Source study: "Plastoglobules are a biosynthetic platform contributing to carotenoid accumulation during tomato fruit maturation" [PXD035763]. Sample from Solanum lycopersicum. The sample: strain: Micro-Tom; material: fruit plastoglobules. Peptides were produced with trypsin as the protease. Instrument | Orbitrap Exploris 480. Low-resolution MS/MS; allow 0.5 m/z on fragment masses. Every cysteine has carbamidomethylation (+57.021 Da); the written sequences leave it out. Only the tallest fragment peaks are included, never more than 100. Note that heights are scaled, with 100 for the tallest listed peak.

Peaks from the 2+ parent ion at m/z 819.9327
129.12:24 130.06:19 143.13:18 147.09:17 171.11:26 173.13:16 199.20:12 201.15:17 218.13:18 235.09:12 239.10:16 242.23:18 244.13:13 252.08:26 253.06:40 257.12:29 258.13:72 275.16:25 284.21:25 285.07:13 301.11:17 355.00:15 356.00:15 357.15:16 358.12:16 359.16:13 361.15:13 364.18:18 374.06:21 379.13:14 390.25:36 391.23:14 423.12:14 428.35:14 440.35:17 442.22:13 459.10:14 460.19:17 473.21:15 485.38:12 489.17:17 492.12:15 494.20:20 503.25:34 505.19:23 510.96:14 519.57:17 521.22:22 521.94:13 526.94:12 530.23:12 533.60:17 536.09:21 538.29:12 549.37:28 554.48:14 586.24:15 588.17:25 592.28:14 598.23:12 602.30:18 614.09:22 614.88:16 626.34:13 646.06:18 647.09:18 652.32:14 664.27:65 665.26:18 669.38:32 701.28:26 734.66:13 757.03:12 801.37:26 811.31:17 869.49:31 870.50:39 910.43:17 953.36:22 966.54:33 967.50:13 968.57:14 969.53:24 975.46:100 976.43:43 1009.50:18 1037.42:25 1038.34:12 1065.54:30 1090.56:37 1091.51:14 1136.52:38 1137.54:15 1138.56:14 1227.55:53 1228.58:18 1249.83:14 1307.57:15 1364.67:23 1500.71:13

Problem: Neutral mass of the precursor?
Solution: 1637.851 Da, i.e. (m/z − 1.00728) × 2.

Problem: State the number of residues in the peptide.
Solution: The peptide has 14 residues.

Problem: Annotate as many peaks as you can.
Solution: [(129.12, "y1-18"), (143.13, "a2"), (147.09, "y1"), (171.11, "b2"), (257.12, "y2-18"), (258.13, "y2-17"), (275.16, "y2"), (284.21, "b3"), (390.25, "y3"), (503.25, "y4"), (521.22, "a5"), (549.37, "b5"), (602.30, "y5"), (664.27, "b6"), (665.26, "b6 iso1"), (975.46, "y8"), (976.43, "y8 iso1"), (1009.50, "a9"), (1037.42, "b9"), (1038.34, "b9 iso1"), (1090.56, "y9"), (1091.51, "y9 iso1"), (1136.52, "b10"), (1137.54, "b10 iso1"), (1227.55, "y10"), (1228.58, "y10 iso1"), (1364.67, "b12")]

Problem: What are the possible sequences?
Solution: GILQHDPFEVLDQK - fairly confident